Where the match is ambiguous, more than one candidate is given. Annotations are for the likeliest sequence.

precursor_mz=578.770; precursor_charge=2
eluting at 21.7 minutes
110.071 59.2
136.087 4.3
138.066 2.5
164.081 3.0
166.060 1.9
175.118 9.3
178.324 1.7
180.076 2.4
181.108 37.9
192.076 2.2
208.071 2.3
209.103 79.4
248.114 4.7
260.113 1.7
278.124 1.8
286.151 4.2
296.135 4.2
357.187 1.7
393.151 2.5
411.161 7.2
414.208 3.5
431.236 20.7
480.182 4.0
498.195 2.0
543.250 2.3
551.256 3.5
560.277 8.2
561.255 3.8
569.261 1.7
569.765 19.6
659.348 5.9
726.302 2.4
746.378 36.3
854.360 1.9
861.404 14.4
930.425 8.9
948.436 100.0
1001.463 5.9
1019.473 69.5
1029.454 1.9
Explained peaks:
110.071  H immonium
175.118  y_1
181.108  a_2
209.103  b_2
278.124  b_3-18
286.151  y_2-17
296.135  b_3
357.187  y_3-17
393.151  b_4-18
411.161  b_4
414.208  y_4-17
431.236  y_4
480.182  b_5-18
498.195  b_5
543.250  y_5-17
560.277  y_5
569.765  prec-18(2+)
659.348  y_6
726.302  b_7
746.378  y_7
854.360  b_9
861.404  y_8
930.425  y_9-18
948.436  y_9
1001.463  y_10-18
1019.473  y_10
Ranking: {"HASDSVEGAQR": 0.99}
PTMs: none | Explained intensity: 93% | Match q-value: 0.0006 | Species: Homo sapiens | Neutral mass: 1155.525 Da

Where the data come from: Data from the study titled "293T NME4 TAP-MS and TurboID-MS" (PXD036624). This sample is of Homo sapiens origin. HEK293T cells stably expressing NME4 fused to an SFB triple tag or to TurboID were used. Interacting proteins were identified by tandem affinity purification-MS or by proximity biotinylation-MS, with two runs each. Sample details: strain: HEK293T; material: cells; treatment: bait: NME4. Protein cleavage by trypsin. Mass spectrometer Q Exactive HF, fragmentation HCD.